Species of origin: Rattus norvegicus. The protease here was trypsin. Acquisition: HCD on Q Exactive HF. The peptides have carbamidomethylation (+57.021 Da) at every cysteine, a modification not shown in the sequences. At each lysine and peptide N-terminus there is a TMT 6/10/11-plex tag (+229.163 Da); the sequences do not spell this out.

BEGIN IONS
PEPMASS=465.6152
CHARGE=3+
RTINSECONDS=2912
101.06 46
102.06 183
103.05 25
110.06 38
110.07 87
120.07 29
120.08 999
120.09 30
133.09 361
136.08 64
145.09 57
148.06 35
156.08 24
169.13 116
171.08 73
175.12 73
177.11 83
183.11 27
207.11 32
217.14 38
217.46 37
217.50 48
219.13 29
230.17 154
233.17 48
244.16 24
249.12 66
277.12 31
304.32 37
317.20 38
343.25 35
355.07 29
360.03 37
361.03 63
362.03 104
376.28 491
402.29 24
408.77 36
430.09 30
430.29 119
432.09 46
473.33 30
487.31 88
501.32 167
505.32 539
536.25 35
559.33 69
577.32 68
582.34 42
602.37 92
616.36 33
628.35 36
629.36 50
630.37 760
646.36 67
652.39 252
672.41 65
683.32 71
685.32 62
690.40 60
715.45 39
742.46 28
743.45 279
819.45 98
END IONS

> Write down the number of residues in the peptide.
Its length is 8 residues.

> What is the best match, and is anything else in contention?
1. SLAELFEK (confidence 0.99)

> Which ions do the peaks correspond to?
376.28 = y1 +K, 505.32 = y2 +E, 652.39 = y3 +F, 317.20 = b1 +S, 430.29 = b2 +L, 501.32 = b3 +A, 630.37 = b4 +E, 743.45 = b5 +L, 487.31 = y2-H2O, 244.16 = y2-H2O(2+), 402.29 = a2, 473.33 = a3, 602.37 = a4, 715.45 = a5, 249.12 = int. FE-CO, 277.12 = int. FE, 102.06 = imm. E, 120.08 = imm. F, 230.17 = intact tag

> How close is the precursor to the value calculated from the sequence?
The calculated m/z equals 465.6147; accordingly, the error equals +1.1 ppm.